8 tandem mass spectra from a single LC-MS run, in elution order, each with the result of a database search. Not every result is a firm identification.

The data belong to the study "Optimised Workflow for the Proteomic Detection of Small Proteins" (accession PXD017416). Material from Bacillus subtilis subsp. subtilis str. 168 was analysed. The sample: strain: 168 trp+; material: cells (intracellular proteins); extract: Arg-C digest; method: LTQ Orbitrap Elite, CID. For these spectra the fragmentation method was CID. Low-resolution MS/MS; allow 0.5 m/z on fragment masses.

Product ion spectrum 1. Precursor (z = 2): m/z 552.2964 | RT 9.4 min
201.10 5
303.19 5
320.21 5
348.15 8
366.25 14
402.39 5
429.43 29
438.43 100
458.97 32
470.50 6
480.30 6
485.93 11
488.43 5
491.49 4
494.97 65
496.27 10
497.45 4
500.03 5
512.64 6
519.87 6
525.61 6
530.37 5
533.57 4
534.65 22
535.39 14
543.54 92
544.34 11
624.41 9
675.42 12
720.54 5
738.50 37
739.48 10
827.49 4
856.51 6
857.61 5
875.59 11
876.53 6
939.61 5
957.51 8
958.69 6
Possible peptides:
* DIHNKTFTK, high, 99%
Intensity explained: 69%; Measured neutral mass: 1102.578 Da
Marked peaks: 201.10 -> a2, 348.15 -> b3-18, 366.25 -> b3, 438.43 -> y7^2, 480.30 -> b4, 485.93 -> y8-18^2, 494.97 -> y8^2, 496.27 -> y4, 497.45 -> y4 13C, 543.54 -> p-18^2, 624.41 -> y5, 720.54 -> y6-18, 738.50 -> y6, 739.48 -> y6 13C, 856.51 -> b7, 875.59 -> y7, 876.53 -> y7 13C, 939.61 -> b8-18, 957.51 -> b8, 958.69 -> b8 13C

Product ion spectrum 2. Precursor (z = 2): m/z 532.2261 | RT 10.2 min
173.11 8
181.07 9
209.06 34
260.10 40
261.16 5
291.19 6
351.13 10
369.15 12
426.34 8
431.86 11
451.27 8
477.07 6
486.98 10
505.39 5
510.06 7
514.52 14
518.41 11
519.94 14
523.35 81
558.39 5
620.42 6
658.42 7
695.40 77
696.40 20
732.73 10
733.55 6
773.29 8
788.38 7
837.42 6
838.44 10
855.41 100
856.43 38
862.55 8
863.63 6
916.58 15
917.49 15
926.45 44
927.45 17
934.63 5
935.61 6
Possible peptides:
* HAC(+57.02)PFC(+57.02)SGK, high, 99%
Intensity explained: 69%; Measured neutral mass: 1062.438 Da
Marked peaks: 181.07 -> a2, 209.06 -> b2, 291.19 -> y3, 351.13 -> b3-18, 369.15 -> b3, 451.27 -> y4, 523.35 -> p-18^2, 695.40 -> y6, 696.40 -> y6 13C, 773.29 -> b6, 837.42 -> y7-18, 838.44 -> y7-17, 855.41 -> y7, 856.43 -> y7 13C, 917.49 -> b8, 926.45 -> y8, 927.45 -> y8 13C

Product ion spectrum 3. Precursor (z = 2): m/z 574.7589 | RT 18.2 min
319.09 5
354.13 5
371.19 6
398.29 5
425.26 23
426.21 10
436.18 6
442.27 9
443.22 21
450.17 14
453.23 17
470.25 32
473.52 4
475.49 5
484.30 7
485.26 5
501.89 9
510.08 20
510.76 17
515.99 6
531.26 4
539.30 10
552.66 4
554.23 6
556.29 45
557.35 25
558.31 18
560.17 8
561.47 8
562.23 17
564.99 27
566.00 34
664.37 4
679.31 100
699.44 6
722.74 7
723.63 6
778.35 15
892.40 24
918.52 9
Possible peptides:
* AGQNVTQMHY, high, 99%
Intensity explained: 53%; Measured neutral mass: 1147.503 Da
Marked peaks: 319.09 -> y2, 354.13 -> b4-17, 371.19 -> b4, 442.27 -> a5, 450.17 -> y3, 453.23 -> b5-17, 470.25 -> b5, 501.89 -> y8-18^2, 510.76 -> y8^2, 539.30 -> y9^2, 554.23 -> b6-17, 560.17 -> y4-18, 566.00 -> p-18^2, 679.31 -> y5, 699.44 -> b7, 778.35 -> y6, 892.40 -> y7

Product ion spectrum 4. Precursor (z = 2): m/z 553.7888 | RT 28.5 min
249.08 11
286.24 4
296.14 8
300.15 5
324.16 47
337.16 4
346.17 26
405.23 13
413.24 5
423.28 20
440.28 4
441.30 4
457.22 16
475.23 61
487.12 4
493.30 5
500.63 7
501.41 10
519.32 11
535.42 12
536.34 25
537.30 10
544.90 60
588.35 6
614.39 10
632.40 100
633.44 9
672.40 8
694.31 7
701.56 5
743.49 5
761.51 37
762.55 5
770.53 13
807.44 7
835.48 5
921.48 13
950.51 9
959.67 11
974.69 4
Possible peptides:
* GKYGLIEPTE, high, 99%
Intensity explained: 61%; Measured neutral mass: 1105.563 Da
Marked peaks: 249.08 -> y2, 346.17 -> y3, 457.22 -> y4-18, 475.23 -> y4, 519.32 -> b5, 544.90 -> p-18^2, 588.35 -> y5, 614.39 -> b6-18, 632.40 -> b6, 633.44 -> b6 13C, 743.49 -> b7-18, 761.51 -> b7, 762.55 -> b7 13C, 921.48 -> y8, 959.67 -> b9

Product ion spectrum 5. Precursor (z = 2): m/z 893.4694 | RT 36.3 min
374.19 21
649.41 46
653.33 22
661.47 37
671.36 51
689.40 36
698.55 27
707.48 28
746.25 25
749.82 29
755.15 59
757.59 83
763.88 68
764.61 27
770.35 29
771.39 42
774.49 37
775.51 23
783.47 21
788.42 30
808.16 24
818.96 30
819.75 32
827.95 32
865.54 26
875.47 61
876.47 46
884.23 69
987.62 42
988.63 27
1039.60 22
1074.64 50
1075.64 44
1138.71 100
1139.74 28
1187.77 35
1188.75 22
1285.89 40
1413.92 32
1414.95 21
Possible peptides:
* QEQ(+0.98)VLLSGGVIQQETR, very low, 25%
* QEQVLLSGGVIQQETR picked at isotope +1, very low, 15%
* Q(+0.98)EQVLLSGGVIQQETR, very low, 10%
* none of these, low, 50%
Measured neutral mass: 1784.924 Da
Marked peaks under the best match: 661.47 -> y5, 774.49 -> y6, 775.51 -> y6 13C, 884.23 -> p-18^2, 987.62 -> y9, 988.63 -> y9 13C, 1074.64 -> y10, 1075.64 -> y10 13C, 1187.77 -> y11, 1188.75 -> y11 13C

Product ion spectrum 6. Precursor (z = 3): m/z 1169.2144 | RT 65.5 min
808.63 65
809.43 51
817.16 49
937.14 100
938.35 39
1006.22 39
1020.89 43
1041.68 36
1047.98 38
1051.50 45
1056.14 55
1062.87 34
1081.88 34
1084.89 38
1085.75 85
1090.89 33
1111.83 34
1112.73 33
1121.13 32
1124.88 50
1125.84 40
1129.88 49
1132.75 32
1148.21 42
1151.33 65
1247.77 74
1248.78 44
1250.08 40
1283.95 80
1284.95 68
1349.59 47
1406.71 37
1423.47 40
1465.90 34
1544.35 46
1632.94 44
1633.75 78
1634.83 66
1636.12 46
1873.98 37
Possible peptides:
* SALDGNLLNHLVAFENYPLDQELEN(+0.98)GSMEDR picked at isotope +1, low, 40%
* SALDGNLLNHLVAFEN(+0.98)YPLDQELEN(+0.98)GSMEDR, very low, 35%
* SALDGN(+0.98)LLNHLVAFENYPLDQELEN(+0.98)GSMEDR, very low, 5%
* none of these, very low, 20%
Measured neutral mass: 3504.621 Da (M+1 peak)
Marked peaks under the best match: 1020.89 -> y17^2, 1041.68 -> b19^2, 1051.50 -> y9, 1129.88 -> y19^2, 1247.77 -> b12, 1248.78 -> b12 13C, 1423.47 -> y12, 1465.90 -> b14, 1633.75 -> y14, 1634.83 -> y14 13C

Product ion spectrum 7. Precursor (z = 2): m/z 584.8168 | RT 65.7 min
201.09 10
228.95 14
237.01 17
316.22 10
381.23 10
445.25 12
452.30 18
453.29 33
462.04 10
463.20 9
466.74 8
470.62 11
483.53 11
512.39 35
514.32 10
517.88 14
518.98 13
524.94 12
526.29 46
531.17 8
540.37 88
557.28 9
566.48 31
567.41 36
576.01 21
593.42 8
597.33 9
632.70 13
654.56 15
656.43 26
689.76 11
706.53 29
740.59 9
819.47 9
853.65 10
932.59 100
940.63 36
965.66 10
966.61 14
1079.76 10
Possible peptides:
* DISFIDKLFA, high, 99%
Intensity explained: 47%; Measured neutral mass: 1167.619 Da
Marked peaks: 201.09 -> a2, 228.95 -> b2, 237.01 -> y2, 316.22 -> b3, 445.25 -> b4-18, 466.74 -> b8^2, 540.37 -> b9^2, 576.01 -> p-18^2, 593.42 -> y5, 706.53 -> y6, 819.47 -> b7, 853.65 -> y7, 932.59 -> b8, 940.63 -> y8, 1079.76 -> b9

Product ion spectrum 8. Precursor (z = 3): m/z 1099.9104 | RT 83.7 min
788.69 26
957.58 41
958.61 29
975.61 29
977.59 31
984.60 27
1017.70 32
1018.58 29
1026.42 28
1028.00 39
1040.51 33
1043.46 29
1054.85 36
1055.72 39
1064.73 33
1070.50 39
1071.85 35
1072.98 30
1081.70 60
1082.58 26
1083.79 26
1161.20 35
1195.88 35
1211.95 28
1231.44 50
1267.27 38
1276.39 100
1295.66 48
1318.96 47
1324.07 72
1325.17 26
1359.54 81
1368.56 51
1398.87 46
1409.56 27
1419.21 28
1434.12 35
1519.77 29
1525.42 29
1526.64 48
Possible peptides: not identified
Measured neutral mass: 3296.709 Da